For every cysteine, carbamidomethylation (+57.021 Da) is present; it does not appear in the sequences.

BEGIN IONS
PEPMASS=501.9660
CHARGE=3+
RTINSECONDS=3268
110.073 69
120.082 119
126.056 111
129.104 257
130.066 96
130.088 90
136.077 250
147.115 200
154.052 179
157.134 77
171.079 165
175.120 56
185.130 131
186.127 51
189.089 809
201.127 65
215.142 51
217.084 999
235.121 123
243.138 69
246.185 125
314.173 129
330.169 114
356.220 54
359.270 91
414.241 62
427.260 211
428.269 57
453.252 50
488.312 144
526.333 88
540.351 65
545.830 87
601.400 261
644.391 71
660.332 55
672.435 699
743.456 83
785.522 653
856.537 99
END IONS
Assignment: GKLDPHLVLDQLR
Certainty: leaning
What each peak is:
- 110.073: imm. H
- 175.120: y1+
- 186.127: b2+
- 414.241: b4+
- 545.830: y9++
- 743.456: y6+
- 856.537: y7+

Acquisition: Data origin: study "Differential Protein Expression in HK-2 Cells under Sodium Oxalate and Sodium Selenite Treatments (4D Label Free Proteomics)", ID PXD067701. Source organism: Homo sapiens. Sample details: strain: HK-2; material: cells. Proteolysis was carried out with trypsin. Data were collected with HCD fragmentation on Q Exactive.